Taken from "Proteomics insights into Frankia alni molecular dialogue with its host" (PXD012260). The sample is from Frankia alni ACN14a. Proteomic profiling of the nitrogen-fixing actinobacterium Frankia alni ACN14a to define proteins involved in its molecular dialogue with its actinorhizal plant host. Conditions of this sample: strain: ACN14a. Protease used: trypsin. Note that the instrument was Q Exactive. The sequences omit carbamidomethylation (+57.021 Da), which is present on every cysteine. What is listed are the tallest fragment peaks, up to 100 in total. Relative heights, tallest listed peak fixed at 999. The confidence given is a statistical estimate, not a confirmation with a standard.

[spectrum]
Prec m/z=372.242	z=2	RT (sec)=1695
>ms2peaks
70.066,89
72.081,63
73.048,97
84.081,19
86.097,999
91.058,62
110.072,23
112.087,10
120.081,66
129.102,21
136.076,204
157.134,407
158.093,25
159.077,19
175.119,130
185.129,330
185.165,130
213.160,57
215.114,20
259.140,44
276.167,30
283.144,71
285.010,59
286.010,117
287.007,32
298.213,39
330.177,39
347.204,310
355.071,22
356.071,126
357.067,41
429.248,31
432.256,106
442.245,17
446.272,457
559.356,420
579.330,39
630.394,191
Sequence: LAIVATR
Confidence in the match: confident, 99%
Alternative assignments: n/a
Share of listed intensity explained: 75%
Bond coverage: 6 of 6
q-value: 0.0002
Neutral mass: 742.469 Da
Order not shown by the fragments: none
Labelled peaks: 86.097 Imm-L/I, 446.272 y4+, 559.356 y5+, 157.134 a2+, 185.129 b2+, 347.204 y3+, 630.394 y6+, 175.119 y1+, 185.165 int(IV-CO), 72.081 Imm-V, 213.160 int(IV), 259.140 y2-NH3+, 330.177 y3-NH3+, 298.213 b3+, 429.248 y4-NH3+, 276.167 y2+, 158.093 y1-NH3+, 112.087 Imm-R-NH3